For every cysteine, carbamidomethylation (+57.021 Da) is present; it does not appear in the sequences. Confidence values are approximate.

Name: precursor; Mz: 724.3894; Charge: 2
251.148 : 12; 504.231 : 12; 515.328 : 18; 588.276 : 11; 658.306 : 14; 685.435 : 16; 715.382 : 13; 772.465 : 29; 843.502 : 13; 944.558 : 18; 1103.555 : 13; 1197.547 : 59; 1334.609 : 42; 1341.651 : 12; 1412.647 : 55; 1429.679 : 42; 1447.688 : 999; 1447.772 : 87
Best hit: SK(+72.02)DTTASAVAVGLR (tentative)
Precursor neutral mass: 1446.764 Da
Peaks accounted for: 504.231 is b4; 515.328 is y5; 658.306 is b6-18; 685.435 is y7; 715.382 is parent-18^2; 772.465 is y8; 843.502 is y9; 944.558 is y10; 1103.555 is b11; 1447.772 is parent

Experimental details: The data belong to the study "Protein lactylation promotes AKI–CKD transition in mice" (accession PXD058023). Organism: Mus musculus. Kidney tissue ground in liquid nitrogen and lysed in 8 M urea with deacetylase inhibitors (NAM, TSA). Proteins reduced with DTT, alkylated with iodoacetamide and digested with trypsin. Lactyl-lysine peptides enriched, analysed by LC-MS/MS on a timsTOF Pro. Sample details: material: kidney. The enzyme used for digestion was trypsin. Analysis was carried out on timsTOF Pro. Processing: isotope clusters collapsed and converted to charge 1; other peaks left as measured.